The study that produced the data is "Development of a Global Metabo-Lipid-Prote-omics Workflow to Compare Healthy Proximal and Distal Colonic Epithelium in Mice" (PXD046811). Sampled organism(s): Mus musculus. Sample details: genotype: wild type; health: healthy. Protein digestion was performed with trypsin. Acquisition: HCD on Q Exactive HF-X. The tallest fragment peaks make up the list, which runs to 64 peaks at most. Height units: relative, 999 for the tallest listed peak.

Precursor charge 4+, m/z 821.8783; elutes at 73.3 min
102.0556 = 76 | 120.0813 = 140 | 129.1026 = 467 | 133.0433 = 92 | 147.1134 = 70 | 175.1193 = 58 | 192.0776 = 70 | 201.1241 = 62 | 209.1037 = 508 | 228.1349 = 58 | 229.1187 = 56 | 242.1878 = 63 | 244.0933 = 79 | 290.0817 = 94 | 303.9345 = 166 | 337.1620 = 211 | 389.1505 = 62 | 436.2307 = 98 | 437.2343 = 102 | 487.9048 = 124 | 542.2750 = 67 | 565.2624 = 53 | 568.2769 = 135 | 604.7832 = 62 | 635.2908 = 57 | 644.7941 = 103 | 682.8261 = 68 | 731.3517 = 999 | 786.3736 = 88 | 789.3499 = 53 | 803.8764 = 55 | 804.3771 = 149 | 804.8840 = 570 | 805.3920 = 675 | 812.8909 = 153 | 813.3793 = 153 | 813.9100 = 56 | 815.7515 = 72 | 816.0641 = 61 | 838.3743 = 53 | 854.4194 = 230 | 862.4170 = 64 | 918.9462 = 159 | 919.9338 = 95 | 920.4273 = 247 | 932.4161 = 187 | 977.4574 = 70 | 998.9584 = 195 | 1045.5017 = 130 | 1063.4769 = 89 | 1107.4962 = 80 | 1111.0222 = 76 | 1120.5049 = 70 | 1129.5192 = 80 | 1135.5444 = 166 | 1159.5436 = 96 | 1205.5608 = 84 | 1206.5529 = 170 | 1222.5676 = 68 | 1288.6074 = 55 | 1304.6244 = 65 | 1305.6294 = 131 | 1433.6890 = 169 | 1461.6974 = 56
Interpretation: IKGTQC(+57.02)EDINEC(+57.02)EVFPGVC(+57.02)KN(+0.98)GLC(+57.02)VNSR (0.98)
Mods: carbamidomethylation on C6, carbamidomethylation on C12, carbamidomethylation on C19, deamidation on N21 and carbamidomethylation on C24
Precursor error: +3.4 ppm
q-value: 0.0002
Species: Mus musculus
Residues whose order the peaks leave open: I1-K2, G3-D8, G17-V18, C19-K20, G22-L23, C24-S27
Assignments: 102.0556 -> imm. E | 120.0813 -> imm. F | 133.0433 -> imm. C(cam) | 175.1193 -> y1 | 201.1241 -> internal DI-CO | 228.1349 -> internal IN | 229.1187 -> internal DI | 242.1878 -> b2 | 244.0933 -> internal NE | 290.0817 -> internal C(+57.02)E | 389.1505 -> internal C(+57.02)EV | 487.9048 -> y13³⁺ | 542.2750 -> internal PGVC(+57.02)K | 604.7832 -> y10²⁺ | 635.2908 -> y5 | 644.7941 -> b11²⁺ | 682.8261 -> y12²⁺ | 731.3517 -> y13²⁺ | 804.8840 -> y14²⁺ | 805.3920 -> y7 | 854.4194 -> y15²⁺ | 918.9462 -> y16²⁺ | 920.4273 -> y8 | 932.4161 -> b8 | 998.9584 -> y17²⁺ | 1045.5017 -> b9 | 1063.4769 -> y18²⁺ | 1120.5049 -> y19²⁺ | 1159.5436 -> b10 | 1461.6974 -> y13